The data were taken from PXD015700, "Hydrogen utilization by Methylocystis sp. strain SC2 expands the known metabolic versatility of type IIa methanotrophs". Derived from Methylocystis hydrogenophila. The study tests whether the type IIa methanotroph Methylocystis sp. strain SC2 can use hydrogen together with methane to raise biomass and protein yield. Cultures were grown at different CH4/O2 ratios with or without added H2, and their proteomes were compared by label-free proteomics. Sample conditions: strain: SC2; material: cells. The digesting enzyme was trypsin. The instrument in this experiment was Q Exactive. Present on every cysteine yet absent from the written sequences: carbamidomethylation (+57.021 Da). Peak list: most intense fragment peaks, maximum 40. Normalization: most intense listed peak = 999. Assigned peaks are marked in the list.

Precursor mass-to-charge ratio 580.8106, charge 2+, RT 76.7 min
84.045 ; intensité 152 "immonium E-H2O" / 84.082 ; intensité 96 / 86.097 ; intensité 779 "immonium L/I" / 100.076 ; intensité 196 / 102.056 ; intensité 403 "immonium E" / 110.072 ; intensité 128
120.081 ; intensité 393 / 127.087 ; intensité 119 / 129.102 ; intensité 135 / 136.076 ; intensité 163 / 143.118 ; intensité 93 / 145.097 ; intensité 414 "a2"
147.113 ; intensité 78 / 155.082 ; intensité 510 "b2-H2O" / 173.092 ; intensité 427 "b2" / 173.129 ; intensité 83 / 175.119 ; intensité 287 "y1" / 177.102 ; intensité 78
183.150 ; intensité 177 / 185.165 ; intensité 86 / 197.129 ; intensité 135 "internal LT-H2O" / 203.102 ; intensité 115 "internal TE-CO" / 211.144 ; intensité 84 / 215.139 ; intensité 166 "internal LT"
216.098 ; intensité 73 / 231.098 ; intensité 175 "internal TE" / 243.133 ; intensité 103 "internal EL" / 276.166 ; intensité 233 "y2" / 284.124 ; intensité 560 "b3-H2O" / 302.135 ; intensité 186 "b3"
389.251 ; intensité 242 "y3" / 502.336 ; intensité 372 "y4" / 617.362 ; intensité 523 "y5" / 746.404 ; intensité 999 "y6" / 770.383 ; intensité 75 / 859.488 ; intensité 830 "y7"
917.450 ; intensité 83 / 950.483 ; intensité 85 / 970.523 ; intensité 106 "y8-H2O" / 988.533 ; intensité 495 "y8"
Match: ATELEDLLTR 99%
Mods: none
Calculated mass: 1159.6085 Da
Error: -1.6 ppm
Explained intensity: 79%
Bond coverage: 8 of 9
Observed mass: 1159.607 Da
Order not fixed by the main ion series: A1-T2